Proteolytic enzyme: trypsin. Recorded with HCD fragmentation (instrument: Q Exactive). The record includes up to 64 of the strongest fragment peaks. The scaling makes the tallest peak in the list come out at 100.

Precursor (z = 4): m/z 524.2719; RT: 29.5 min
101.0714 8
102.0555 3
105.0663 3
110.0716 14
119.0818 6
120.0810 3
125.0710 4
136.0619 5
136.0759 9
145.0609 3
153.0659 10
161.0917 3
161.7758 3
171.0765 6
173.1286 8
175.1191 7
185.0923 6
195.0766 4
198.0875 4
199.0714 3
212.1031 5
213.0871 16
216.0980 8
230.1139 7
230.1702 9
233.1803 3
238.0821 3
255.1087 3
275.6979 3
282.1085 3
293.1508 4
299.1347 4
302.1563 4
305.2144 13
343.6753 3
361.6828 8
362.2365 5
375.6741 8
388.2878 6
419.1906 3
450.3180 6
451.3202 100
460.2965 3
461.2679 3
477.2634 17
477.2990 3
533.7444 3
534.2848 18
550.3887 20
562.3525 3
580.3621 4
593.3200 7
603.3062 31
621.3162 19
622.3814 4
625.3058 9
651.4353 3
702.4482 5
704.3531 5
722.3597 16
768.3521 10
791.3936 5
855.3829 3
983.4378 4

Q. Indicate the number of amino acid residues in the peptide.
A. It contains 15 residues.

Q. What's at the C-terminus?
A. Lysine [K].

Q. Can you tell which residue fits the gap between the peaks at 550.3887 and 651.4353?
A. The spacing comes out at 101.0466. That corresponds to threonine (T), residue mass 101.0477.

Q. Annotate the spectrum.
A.
| m/z | ion |
|---|---|
| 451.32 | y1 |
| 550.39 | y2 |
| 275.70 | y2++ |
| 651.44 | y3 |
| 362.24 | b1 |
| 477.26 | b2 |
| 534.28 | b3 |
| 621.32 | b4 |
| 768.35 | b5 |
| 855.38 | b6 |
| 983.44 | b7 |
| 603.31 | b4-H2O |
| 704.35 | b5-CH4SO |
| 593.32 | a4 |
| 145.06 | internal-GS |
| 198.09 | internal-SQ-H2O |
| 212.10 | internal-QT-H2O |
| 216.10 | internal-SQ |
| 230.11 | internal-QT |
| 101.07 | immonium Q |
| 305.21 | tag ion |

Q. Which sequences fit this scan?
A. [TMTpro]-GDGSM[Oxidation]SQTQSGSTVK[TMTpro]
Certainty: 99%

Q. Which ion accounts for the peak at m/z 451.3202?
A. The peak at m/z 451.3202 belongs to y1, i.e. the last residue (K), charge 1+.